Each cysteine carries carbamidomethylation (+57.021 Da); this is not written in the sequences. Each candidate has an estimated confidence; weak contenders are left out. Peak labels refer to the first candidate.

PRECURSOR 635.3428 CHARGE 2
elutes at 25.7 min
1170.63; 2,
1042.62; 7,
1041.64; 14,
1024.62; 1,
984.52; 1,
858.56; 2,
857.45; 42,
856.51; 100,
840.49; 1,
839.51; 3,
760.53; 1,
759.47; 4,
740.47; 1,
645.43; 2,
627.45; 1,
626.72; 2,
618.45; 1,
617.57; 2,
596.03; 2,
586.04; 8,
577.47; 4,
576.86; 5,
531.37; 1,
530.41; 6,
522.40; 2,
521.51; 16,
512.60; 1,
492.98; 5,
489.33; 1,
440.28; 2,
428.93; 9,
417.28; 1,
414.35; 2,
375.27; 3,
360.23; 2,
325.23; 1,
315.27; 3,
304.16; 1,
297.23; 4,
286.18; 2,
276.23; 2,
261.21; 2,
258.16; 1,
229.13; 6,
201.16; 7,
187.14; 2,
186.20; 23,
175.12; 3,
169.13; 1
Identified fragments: [(175.12, "y1 +R"), (417.28, "y3 +IE"), (530.41, "y4 +L"), (645.43, "y5 +D"), (759.47, "y6 +N"), (856.51, "y7 +P"), (428.93, "y7++"), (492.98, "y8++ +K"), (1041.64, "y9 +G"), (521.51, "y9++"), (586.04, "y10++ +E"), (229.13, "b2 +VE"), (414.35, "b4 +GK"), (627.45, "y5-H2O"), (839.51, "y7-NH3"), (576.86, "y10-H2O++"), (201.16, "a2"), (258.16, "a3"), (531.37, "y4 isotope"), (760.53, "y6 isotope"), (840.49, "y7-NH3 isotope"), (857.45, "y7 isotope"), (1042.62, "y9 isotope")]
Interpretation: VEGKPNDLIER
Reliability: 0.99
Chemical formula: C54H92N16O19; Theoretical neutral mass: 1268.6725 Da; Precursor mass error: -1.1 ppm; Matched intensity: 77%; Bonds covered: 9 of 10; Precursor neutral mass: 1268.671 Da; Order not shown by the fragments: I9-E10

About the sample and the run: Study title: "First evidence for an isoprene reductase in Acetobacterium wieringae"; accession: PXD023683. Recorded for this sample: organism: enrichment culture (Acetobacterium wieringae and Comamonas sp.); material: cells; medium: H2/bicarbonate minimal medium; treatment: isoprene; time: 10 days. Peptides were produced with trypsin as the protease. Instrument = Orbitrap Fusion Lumos; fragmentation = HCD. MS2 resolution: low (0.5 m/z tolerance).